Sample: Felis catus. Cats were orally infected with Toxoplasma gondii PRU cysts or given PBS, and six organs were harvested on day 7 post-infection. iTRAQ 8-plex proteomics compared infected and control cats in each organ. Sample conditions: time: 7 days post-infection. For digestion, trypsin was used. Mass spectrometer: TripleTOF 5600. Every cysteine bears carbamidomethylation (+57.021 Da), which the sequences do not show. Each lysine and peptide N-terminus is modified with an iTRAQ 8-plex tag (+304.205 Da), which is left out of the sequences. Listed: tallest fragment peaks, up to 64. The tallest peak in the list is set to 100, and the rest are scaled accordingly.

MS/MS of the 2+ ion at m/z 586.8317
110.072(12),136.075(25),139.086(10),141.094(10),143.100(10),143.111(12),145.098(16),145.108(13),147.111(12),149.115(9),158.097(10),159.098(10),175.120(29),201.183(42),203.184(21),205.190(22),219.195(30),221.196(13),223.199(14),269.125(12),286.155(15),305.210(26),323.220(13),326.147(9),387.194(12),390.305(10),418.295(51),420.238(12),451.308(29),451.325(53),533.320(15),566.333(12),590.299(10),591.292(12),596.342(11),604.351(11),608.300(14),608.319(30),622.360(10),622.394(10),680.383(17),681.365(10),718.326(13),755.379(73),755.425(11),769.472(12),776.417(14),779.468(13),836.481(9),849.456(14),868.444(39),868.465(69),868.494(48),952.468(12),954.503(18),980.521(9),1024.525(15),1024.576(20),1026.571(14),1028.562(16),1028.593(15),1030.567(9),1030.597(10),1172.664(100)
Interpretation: LFGFTQR 0.80; else IFGFTQR 0.05
The sequence fits with Ile and with Leu.
Peak assignments (best match): y(1) 175.12; y(2)-17 286.16; y(3)-17 387.19; a(1) 390.31; b(1) 418.30; y(5)-18 590.30; y(5)-17 591.29; y(5) 608.32; b(3) 622.39; y(6) 755.38; b(4) 769.47